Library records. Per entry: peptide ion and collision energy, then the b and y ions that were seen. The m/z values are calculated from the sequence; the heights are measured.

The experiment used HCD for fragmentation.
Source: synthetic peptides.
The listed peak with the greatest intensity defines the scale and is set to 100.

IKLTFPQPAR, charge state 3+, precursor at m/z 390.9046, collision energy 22
172.108 8 y3++
175.119 5 y1
228.663 1 b4++
242.186 4 b2
246.156 2 y2
284.664 36 y5++
302.197 2 b5++
343.209 100 y3
350.723 5 b6++
355.270 1 b3
358.198 5 y6++
414.753 5 b7++
456.318 3 b4
465.264 1 y8++
471.267 8 y4
529.311 7 y9++
568.320 15 y5
603.386 22 b5
700.439 6 b6
715.389 5 y6
816.436 1 y7
828.498 2 b7
929.520 1 y8

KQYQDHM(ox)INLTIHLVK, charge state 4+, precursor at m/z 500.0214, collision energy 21
147.113 33 y1
246.181 13 y2
248.666 55 y4++
257.161 3 b2
305.208 26 y5++
355.732 23 y6++
359.265 26 y3
392.182 18 b9+++
400.688 26 b6++
412.274 11 y7++
429.877 7 b10+++
445.592 60 y11+++
463.559 32 b11+++
469.295 8 y8++
474.206 27 b7++
501.254 5 b12+++
525.837 23 y9++
526.620 3 y13+++
530.748 11 b8++
546.940 50 b13+++
548.283 4 b4
580.975 41 y14+++
584.635 48 b14+++
587.769 100 b9++
599.355 27 y10++
609.408 85 y5
617.658 97 b15+++
623.661 97 y15+++
644.311 77 b10++
663.310 18 b5
667.884 4 y11++
694.835 35 b11++
710.456 38 y6
725.398 5 y12++
751.377 12 b12++
789.427 4 y13++
819.906 4 b13++
823.540 7 y7
937.583 3 y8

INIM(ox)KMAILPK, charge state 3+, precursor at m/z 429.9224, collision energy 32
147.113 20 y1
228.134 18 b2
244.166 100 y2
341.218 2 b3
357.250 16 y3
400.757 3 y7++
470.334 4 y4
474.274 11 y8++
530.817 5 y9++
541.371 11 y5
571.327 1 b10++
587.838 8 y10++
672.411 10 y6
747.389 1 b6
800.506 11 y7
818.426 7 b7
931.510 3 b8
947.542 4 y8

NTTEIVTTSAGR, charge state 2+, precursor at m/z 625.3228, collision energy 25
175.119 1 y1
216.098 46 b2
232.140 4 y2
303.178 6 y3
317.146 5 b3
390.210 14 y4
402.732 1 y8++
446.188 29 b4
491.257 21 y5
517.777 5 y10++
559.272 22 b5
568.301 2 y11++
592.305 76 y6
658.341 8 b6
691.373 100 y7
759.388 3 b7
804.457 65 y8
860.436 1 b8
933.500 46 y9
1034.548 60 y10
1135.595 1 y11

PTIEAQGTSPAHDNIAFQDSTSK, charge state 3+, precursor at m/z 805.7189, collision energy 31
147.113 12 y1
199.108 100 b2
234.145 28 y2
269.129 2 y5++
312.192 24 b3
335.193 18 y3
422.225 41 y4
441.234 52 b4
512.271 25 b5
537.251 22 y5
595.794 4 b12++
640.330 11 b6
653.307 9 b13++
665.310 22 y6
681.818 31 y12++
697.352 3 b7
710.329 14 b14++
717.336 3 y13++
765.863 48 y14++
766.871 16 b15++
798.399 2 b8
802.389 6 b16++
809.379 26 y15++
812.378 32 y7
859.903 12 y16++
883.416 53 y8
885.431 6 b9
888.413 66 y17++
952.443 19 y18++
987.961 58 y19++
996.500 12 y9
1052.483 55 y20++
1091.506 5 b21++
1109.025 41 y21++
1110.543 20 y10
1159.548 28 y22++
1225.570 24 y11
1362.628 14 y12
1433.666 4 y13
1530.718 17 y14
1532.734 3 b15
1617.750 4 y15

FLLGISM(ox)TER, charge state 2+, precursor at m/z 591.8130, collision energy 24
175.119 3 y1
261.160 100 b2
304.162 2 y2
320.142 1 y5++
374.244 17 b3
376.684 4 y6++
405.209 3 y3
431.265 20 b4
461.737 89 y8++
518.279 8 y9++
544.349 10 b5
552.245 6 y4
631.381 1 b6
639.277 60 y5
752.361 15 y6
778.417 1 b7
809.382 82 y7
879.464 1 b8
922.466 80 y8
1008.507 1 b9
1035.550 2 y9

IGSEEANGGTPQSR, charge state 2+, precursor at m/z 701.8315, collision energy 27
171.113 7 b2
175.119 6 y1
258.145 10 b3
262.151 13 y2
387.187 14 b4
390.210 3 y3
487.262 100 y4
516.230 13 b5
573.263 3 y11++
587.267 13 b6
588.310 16 y5
616.779 6 y12++
645.331 31 y6
701.310 43 b7
758.332 5 b8
816.396 77 y8
887.433 60 y9
916.401 11 b10
1016.476 33 y10
1145.518 6 y11
1232.550 4 y12
1289.572 11 y13

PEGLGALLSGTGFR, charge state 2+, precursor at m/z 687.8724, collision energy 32
175.119 11 y1
227.103 53 b2
284.124 80 b3
379.209 6 y3
397.208 23 b4
454.230 4 b5
480.257 4 y4
525.267 17 b6
537.278 19 y5
624.310 53 y6
638.351 11 b7
639.346 4 y13++
737.394 57 y7
751.435 5 b8
838.467 2 b9
850.478 48 y8
921.515 26 y9
978.537 100 y10
1091.621 13 y11
1148.642 71 y12
1277.685 23 y13

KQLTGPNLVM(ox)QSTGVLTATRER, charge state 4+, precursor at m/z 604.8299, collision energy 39
175.119 100 y1
257.161 7 b2
304.162 8 y2
370.245 7 b3
423.743 10 y7++
501.788 16 y9++
528.314 13 b5
552.312 23 y10++
595.828 30 y11++
659.857 30 y12++
733.375 28 y13++
739.410 39 b7
782.909 5 y14++
852.494 20 b8

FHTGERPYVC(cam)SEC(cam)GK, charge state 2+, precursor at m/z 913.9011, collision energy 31
147.113 14 y1
204.134 30 y2
285.135 100 b2
364.165 70 y3
386.182 16 b3
493.208 7 y4
572.246 5 b5
580.240 16 y5
624.285 10 b10++
728.347 22 b6
732.322 9 b12++
740.270 25 y6
771.837 27 y13++
812.338 12 b13++
839.339 10 y7
840.367 25 y14++
840.848 41 b14++
988.464 10 b8
1087.532 26 b9
1099.455 17 y9
1247.563 13 b10
1255.556 8 y10
1334.595 6 b11
1441.620 20 y12
1463.637 32 b12
1542.667 37 y13
1680.689 5 b14

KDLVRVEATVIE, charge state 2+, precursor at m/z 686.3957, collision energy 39
148.060 97 y1
244.129 20 b2
261.145 100 y2
356.229 4 b6++
357.213 12 b3
420.751 14 b7++
456.269 40 b8++
456.282 40 b4
506.793 44 b9++
556.327 10 b10++
612.383 23 b5
711.451 7 b6
840.494 55 b7
911.531 27 b8
916.510 4 y8
1012.579 72 b9
1111.647 50 b10
1128.662 7 y10
1243.689 8 y11

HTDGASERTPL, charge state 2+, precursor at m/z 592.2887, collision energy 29
229.155 23 y2
239.114 78 b2
330.202 5 y3
354.141 15 b3
427.691 3 b8++
478.215 9 b9++
482.199 8 b5
486.303 6 y4
523.759 3 y10++
526.741 9 b10++
615.346 4 y5
698.274 4 b7
702.378 15 y6
773.415 5 y7
830.437 42 y8
945.464 100 y9
955.423 5 b9
1046.511 82 y10

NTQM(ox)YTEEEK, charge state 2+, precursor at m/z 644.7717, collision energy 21
147.113 16 y1
216.098 44 b2
276.155 19 y2
344.156 11 b3
405.198 16 y3
473.197 2 y7++
491.192 28 b4
534.241 17 y4
537.226 100 y8++
587.750 71 y9++
635.288 36 y5
654.255 14 b5
755.303 7 b6
798.352 47 y6
884.345 6 b7
945.387 75 y7
1013.388 8 b8
1073.446 67 y8
1142.431 11 b9

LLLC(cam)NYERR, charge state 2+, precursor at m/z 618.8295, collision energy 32
175.119 68 y1
227.175 100 b2
331.220 63 y2
340.259 13 b3
369.188 7 y5++
449.203 18 y6++
460.263 4 y3
500.290 4 b4
505.745 53 y7++
562.287 44 y8++
614.333 3 b5
623.326 6 y4
737.369 9 y5
777.396 3 b6
897.400 19 y6
906.439 7 b7
1010.484 17 y7
1062.540 23 b8